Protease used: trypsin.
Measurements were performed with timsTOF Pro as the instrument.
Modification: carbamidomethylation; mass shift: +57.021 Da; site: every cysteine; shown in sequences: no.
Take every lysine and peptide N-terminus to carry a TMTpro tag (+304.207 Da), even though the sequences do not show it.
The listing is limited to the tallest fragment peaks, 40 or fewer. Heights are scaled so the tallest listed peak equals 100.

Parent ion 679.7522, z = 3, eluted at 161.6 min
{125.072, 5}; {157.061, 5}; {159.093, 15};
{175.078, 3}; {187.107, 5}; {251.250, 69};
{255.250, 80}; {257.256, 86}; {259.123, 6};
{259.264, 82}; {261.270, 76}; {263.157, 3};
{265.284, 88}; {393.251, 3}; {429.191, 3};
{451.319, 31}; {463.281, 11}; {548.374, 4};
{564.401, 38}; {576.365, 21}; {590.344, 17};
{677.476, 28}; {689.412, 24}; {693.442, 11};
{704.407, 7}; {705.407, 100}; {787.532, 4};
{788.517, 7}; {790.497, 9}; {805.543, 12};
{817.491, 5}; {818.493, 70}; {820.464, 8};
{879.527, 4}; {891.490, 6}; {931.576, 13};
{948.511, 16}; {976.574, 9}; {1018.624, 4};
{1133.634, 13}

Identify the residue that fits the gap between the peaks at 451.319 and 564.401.
The difference is 113.082, which corresponds to leucine or isoleucine (L/I), residue mass 113.084.

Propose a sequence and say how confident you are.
{"GTIEILSDVQLIK": 0.99}

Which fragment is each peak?
* 451.32 = y1
* 564.40 = y2
* 805.54 = y4
* 463.28 = b2
* 576.37 = b3
* 705.41 = b4
* 818.49 = b5
* 931.58 = b6
* 1133.63 = b8
* 787.53 = y4-H2O
* 788.52 = y4-NH3
* 548.37 = a3
* 790.50 = a5

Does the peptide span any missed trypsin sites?
None.

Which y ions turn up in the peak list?
y1, y2 and y4.

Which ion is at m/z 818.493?
m/z 818.493: b5, the first 5 residues (GTIEI), charge 1+.